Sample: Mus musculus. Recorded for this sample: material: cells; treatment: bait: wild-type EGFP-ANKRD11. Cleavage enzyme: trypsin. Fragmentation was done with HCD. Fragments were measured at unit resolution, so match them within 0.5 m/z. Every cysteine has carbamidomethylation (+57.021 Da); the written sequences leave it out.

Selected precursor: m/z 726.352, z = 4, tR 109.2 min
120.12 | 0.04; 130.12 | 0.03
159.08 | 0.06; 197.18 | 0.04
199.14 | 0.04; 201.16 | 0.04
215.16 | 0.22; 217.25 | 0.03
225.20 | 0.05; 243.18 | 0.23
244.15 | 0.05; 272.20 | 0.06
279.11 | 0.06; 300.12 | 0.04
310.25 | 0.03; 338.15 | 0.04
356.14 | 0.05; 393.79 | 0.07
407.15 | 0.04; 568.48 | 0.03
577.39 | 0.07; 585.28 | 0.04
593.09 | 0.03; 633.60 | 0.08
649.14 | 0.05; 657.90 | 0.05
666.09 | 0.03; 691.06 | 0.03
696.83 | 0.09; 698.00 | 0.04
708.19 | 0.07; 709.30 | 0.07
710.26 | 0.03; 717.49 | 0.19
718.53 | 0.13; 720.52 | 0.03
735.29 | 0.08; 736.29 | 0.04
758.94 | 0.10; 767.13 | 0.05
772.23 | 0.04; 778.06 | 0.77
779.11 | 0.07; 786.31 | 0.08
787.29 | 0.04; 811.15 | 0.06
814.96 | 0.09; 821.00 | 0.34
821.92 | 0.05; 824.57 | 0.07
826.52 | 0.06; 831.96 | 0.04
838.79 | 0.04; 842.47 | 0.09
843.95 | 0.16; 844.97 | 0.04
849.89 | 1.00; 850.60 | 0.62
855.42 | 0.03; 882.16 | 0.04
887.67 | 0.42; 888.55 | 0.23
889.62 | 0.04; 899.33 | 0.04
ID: ELISEGADVNVKDFAGWTALHEACNR [high]
Molecular formula: C125H192N36O42S; Bond coverage: 10 of 25; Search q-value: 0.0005; Source protein: Ankyrin repeat domain-containing protein 11 (Ankrd11, E9Q4F7); Species: Mus musculus; Neutral mass: 2901.379 Da; Order taken from the database: E1-L2, V9-K12, D13-A19, H21-R26
Explained peaks: {"immonium F": 120.12, "immonium W": 159.08, "a2": 215.16, "b2": 243.18, "b3-H2O": 338.15, "b3": 356.14, "y18³⁺": 696.83, "y19³⁺": 735.29, "y20³⁺": 758.94, "y21³⁺": 778.06, "y6": 786.31, "y6 isotope": 787.29, "y22³⁺": 821.00, "y14²⁺": 824.57, "y23-H2O³⁺": 843.95, "y23³⁺": 849.89, "y24³⁺": 887.67, "y7": 899.33}